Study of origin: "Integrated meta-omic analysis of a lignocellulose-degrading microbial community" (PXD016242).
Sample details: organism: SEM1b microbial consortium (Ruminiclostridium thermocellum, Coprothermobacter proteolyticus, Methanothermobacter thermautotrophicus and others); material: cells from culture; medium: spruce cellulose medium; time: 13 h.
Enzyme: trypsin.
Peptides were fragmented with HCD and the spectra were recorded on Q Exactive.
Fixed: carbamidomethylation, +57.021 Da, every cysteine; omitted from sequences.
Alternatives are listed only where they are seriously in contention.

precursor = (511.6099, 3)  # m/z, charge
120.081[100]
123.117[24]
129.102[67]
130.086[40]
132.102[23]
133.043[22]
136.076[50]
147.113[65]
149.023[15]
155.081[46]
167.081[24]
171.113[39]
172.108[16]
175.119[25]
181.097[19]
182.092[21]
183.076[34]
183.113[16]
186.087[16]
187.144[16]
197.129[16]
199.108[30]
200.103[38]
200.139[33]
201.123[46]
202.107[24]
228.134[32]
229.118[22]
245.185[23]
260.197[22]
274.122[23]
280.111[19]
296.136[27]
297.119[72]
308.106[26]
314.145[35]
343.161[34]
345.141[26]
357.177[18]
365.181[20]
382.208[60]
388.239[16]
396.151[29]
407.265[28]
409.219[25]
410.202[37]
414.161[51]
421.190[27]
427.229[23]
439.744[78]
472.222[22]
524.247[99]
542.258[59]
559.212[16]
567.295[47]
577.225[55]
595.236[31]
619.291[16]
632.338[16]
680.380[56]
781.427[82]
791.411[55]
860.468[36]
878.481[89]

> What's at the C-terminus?
Lysine (K)

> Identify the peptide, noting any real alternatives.
QANIDIPTLCFLK (0.99)

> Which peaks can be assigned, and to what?
120.081 is imm(F); 129.102 is y1-H2O+; 130.086 is y1-NH3+; 133.043 is imm(C(cam)); 147.113 is y1+; 171.113 is int(PT-CO); 172.108 is a2+; 181.097 is int(PT-H2O); 182.092 is b2-H2O+; 183.076 is b2-NH3+; 186.087 is int(AN); 199.108 is int(PT); 200.103 is b2+; 200.139 is int(NI-CO); 201.123 is int(ID-CO); 228.134 is int(NI); 229.118 is int(ID); 260.197 is y2+; 274.122 is int(LC); 280.111 is int(CF-CO); 296.136 is b3-H2O+; 297.119 is b3-NH3+; 308.106 is int(CF); 314.145 is b3+; 343.161 is int(NID); 382.208 is y6-H2O++; 407.265 is y3+; 409.219 is b4-H2O+; 410.202 is b4-NH3+; 421.190 is int(LCF); 427.229 is b4+; 439.744 is y7++; 472.222 is int(PTLC); 524.247 is b5-H2O+; 542.258 is b5+; 567.295 is y4+; 619.291 is int(PTLCF); 680.380 is y5+; 781.427 is y6+; 860.468 is y7-H2O+; 878.481 is y7+

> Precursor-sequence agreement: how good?
Expected m/z 511.6096; deviation +0.7 ppm.

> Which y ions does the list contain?
y1, y2, y3, y4, y5, y6 and y7.

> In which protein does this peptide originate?
Hydrogenase, Fe-only (Cthe_0342, A3DCA1, Acetivibrio thermocellus), residues 27 to 39.